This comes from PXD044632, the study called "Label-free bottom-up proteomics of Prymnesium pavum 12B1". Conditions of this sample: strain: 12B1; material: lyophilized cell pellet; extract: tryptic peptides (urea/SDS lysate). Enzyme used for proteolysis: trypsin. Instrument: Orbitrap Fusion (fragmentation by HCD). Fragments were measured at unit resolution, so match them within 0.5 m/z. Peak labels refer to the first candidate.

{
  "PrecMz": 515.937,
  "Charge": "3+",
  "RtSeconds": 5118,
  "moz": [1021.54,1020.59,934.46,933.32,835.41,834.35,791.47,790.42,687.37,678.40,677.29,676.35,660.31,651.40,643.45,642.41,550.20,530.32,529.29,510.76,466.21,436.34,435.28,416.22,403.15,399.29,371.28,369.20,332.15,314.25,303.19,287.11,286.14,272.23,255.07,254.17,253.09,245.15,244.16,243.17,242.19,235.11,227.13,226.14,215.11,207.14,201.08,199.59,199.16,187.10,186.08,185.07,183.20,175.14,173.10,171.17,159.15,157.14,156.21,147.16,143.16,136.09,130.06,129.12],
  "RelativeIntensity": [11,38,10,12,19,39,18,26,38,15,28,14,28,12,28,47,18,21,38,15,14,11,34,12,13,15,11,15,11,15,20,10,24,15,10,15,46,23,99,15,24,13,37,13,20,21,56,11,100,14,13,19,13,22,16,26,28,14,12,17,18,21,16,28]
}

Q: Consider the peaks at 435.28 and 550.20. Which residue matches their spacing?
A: It works out to 114.92, which fits aspartate (D) (residue mass 115.03).

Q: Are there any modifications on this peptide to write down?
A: Negative.

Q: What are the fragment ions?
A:
136.09: imm. Y
157.14: y1-H2O
175.14: y1
199.16: a2
227.13: b2
272.23: y2
399.29: a4
435.28: y3
436.34: y3 isotope
510.76: y8²⁺
550.20: y4
660.31: y11²⁺
687.37: y5
834.35: y6
835.41: y6 isotope
1020.59: y8
1021.54: y8 isotope

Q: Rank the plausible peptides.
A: LLEAVSVFHDYPR
Probability correct: 99%
Other candidates: n/a

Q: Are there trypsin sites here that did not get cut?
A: There are none.

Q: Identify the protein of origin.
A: Uncharacterized protein (AB1Y20_001598, A0AB34K876), residues 1676 to 1688.

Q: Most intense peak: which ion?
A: At m/z 199.16 the ion is a2, which denotes the first 2 residues (LL), charge 1+, minus CO.